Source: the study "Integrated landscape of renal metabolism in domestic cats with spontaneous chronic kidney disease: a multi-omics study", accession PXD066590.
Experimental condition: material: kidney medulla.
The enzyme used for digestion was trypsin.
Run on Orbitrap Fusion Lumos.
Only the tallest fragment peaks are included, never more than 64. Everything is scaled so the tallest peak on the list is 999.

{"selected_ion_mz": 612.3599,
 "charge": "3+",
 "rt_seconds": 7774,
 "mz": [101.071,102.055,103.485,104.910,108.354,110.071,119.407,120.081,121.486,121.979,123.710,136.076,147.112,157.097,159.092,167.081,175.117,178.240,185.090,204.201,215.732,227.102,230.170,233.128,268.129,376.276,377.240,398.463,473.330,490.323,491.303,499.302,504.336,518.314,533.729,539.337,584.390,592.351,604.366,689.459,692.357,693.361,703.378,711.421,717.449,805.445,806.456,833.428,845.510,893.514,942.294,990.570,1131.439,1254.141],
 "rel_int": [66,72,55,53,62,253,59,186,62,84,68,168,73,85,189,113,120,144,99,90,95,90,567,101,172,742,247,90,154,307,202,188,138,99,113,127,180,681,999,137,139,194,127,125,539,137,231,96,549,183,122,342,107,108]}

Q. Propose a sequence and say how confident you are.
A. [TMT6plex]-FINLQPSTLTDK[TMT6plex]
Confidence: confident, 99%

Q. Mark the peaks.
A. 101.07 [imm. Q], 120.08 [imm. F], 157.10 [internal PS-CO], 167.08 [internal PS-H2O], 185.09 [internal PS], 230.17 [tag ion], 376.28 [y1], 377.24 [b1], 490.32 [b2], 491.30 [y2], 592.35 [y3], 604.37 [b3], 689.46 [a4], 717.45 [b4], 845.51 [b5], 893.51 [y6], 990.57 [y7]

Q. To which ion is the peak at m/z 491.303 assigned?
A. The annotation at m/z 491.303 is y2, which stands for the last 2 residues (DK), charge 1+.